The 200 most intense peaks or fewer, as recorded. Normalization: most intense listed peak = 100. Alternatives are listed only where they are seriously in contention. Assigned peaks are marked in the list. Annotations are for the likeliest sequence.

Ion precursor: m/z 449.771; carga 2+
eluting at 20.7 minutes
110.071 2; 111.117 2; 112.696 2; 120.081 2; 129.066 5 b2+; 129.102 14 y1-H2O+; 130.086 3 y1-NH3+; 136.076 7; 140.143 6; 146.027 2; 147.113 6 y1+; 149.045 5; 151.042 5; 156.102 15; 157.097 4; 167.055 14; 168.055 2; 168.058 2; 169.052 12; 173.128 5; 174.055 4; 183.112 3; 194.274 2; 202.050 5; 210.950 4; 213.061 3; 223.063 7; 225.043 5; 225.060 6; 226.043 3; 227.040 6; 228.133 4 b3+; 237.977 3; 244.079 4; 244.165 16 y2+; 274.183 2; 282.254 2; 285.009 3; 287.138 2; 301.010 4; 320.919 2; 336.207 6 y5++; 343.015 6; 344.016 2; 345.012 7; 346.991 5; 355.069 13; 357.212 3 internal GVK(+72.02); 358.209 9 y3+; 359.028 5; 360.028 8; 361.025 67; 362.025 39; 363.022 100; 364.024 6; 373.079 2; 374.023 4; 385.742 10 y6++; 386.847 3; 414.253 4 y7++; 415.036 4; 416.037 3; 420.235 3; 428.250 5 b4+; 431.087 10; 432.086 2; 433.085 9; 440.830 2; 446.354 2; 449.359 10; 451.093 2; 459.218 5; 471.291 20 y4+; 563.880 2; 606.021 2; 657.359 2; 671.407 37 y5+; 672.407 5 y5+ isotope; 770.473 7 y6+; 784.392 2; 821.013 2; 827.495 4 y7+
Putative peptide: AGVK(+72.02)INPK
Probability: 90%
Runners-up: nothing close
Molecular formula: C40H71N11O12; Intensity explained: 25%; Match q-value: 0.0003; Order not shown by the fragments: none

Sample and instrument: Sample: Frankliniella sp. BIOUG14947-G11. Sample conditions: material: whole insect; extract: anti-lactyllysine immunoaffinity enrichment. Proteolysis: trypsin. Mass spectrometer: Q Exactive HF. Fragmentation method: HCD.